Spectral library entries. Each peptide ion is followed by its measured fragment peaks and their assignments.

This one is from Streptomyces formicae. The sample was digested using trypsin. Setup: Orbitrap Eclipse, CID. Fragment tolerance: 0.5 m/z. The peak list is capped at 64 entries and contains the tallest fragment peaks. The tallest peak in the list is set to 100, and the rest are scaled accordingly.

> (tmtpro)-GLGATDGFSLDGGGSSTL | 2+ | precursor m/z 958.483
464.2 5 y5
475.3 6 b2
578.5 5
603.4 11 b4
675.3 5 y8-H2O
693.3 18 y8
701.9 7
704.4 8 b5
743.4 9
755.4 8
758.4 6
777.9 7
785.1 7
789.9 7
794.0 6
798.9 28
799.3 7
806.3 11 y9
819.4 14 b6
824.4 7
833.5 18
836.4 16
837.4 4
842.3 5
844.4 10
845.0 6
874.9 24
875.4 10 y10-H2O
879.1 4
883.9 57
884.4 10
892.9 23
893.4 38 y10
894.4 4 y10 13C
901.9 6
908.6 7
922.4 5
923.0 6
923.4 13
931.4 15
931.9 8
932.4 23
940.5 100
941.4 10
1023.5 56 b8
1024.5 6 b8 13C
1086.2 5
1097.6 7 y12
1110.6 18 b9
1167.3 4
1186.6 20
1205.6 10 b10-H2O
1210.9 4
1223.6 36 b10
1224.8 5 b10 13C
1313.6 6 y14
1338.7 29 b11
1358.6 6
1359.6 5
1395.7 5 b12
1441.7 8 y16
1452.7 12 b13
1509.8 11 b14
1596.8 11 b15
Assignment confidence: 99%

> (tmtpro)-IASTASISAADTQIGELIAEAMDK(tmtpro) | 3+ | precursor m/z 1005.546
418.3 15 b1
451.3 36 y1
566.4 53 y2
697.5 100 y3 or b12++
698.4 35
748.5 11 b5
768.4 66 y4
769.4 28 y4 13C
817.9 38 b14++
818.5 66
865.2 11
870.6 10
897.5 61 y5
898.5 31 y5 13C
906.5 11
910.9 14
911.4 21
911.9 17
930.6 15 b7-H2O
931.6 17
948.6 55 b7
949.5 42 b7 13C
950.5 15
967.5 37
968.0 41 b17++
968.5 81 y6
969.4 39 y6 13C
970.4 12
987.5 11
988.1 11
1015.6 10
1024.1 49 b18++
1024.6 68
1025.2 31
1035.6 11 b8
1059.6 23 b19++
1060.1 45
1060.6 23
1081.6 25 y7
1082.6 21 y7 13C
1106.7 27 b9
1107.7 10 b9 13C
1115.7 16
1124.0 11
1124.6 38 b20++
1125.3 10
1151.1 12
1159.7 40 b21++ or b10-H2O
1160.2 77
1160.7 49
1177.6 26 b10 or y8-NH3
1178.7 18
1194.7 12 y8
1225.6 18 b22++
1226.1 13
1292.7 16 b11
1293.7 12 b11 13C
1299.7 12
1380.8 23 y10
1381.7 20 y10 13C
1521.7 14 b13
1522.8 13 b13 13C
1634.8 17 b14
1635.9 19 b14 13C
Assignment confidence: 99%

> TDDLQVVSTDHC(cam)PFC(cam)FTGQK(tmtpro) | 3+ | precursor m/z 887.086
332.2 9 b3
451.4 51 y1
555.3 12 b5-H2O
562.4 10 y2-NH3
573.3 10 b5
579.3 22 y2
636.4 92 y3
637.4 27 y3 13C
672.3 23 b6
737.5 57 y4
738.5 24 y4 13C
766.5 10
771.4 32 b7
772.4 15 b7 13C
793.4 10 y10++
795.1 9
809.2 10
839.1 14
850.9 15 y11++
851.4 14
852.0 28
852.5 19
852.9 15
857.4 16
861.4 11
866.4 18 y5-H2O
867.4 12 y5-H2O 13C
869.5 46
875.5 25
901.3 10
901.9 13 y12++
936.4 16
944.9 63 y13++
945.4 100
946.0 40
961.8 11
962.3 22 b16++
962.9 18
985.9 9
994.5 48 y14++
995.0 82
995.5 39
999.0 12
999.5 10
1003.9 21
1004.4 9
1012.4 20 b17++
1012.9 32
1013.4 20
1032.5 11
1041.4 17 b18++
1044.0 20 y15++
1044.5 67 y6
1045.1 19
1096.5 13
1096.9 10
1100.0 9
1104.9 14 b19++
1105.5 43
1108.5 23
1109.1 14
1118.2 11
1118.6 28
1616.7 13
Assignment confidence: 99%

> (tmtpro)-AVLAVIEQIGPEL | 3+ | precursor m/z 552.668
227.1 9
261.1 11 y2
284.1 9
330.2 12 b4++
358.2 31 y3
371.2 6
374.2 5
379.8 36 b5++
380.3 10
397.2 8 y4-H2O
415.2 38 y4
416.2 7 y4 13C
436.3 44 b6++
436.8 10
451.3 13
457.7 19
458.2 8
479.1 14
496.2 8
500.1 6
500.8 28 b7++
501.4 9
503.0 5
503.5 6
504.1 13
508.3 7
508.9 16
509.3 9
510.3 6
517.3 14
518.3 5
528.3 13 y5
534.4 13
535.2 10
543.9 21
564.9 14 b8++
565.4 5
588.4 8 b3
603.4 8
604.0 6
607.7 5
621.4 100 b9++
621.9 44
641.9 17
649.4 6
649.9 68 b10++
650.4 41
654.3 5
656.3 16 y6
659.5 22 b4
698.4 40 b11++
698.9 23
758.6 34 b5
759.5 10 b5 13C
762.9 30 b12++
763.4 21
767.4 9 y7-H2O
785.5 24 y7
786.4 6 y7 13C
871.7 7 b6
898.5 15 y8
899.5 5 y8 13C
1241.8 6 b9
1298.8 8 b10
Assignment confidence: 99%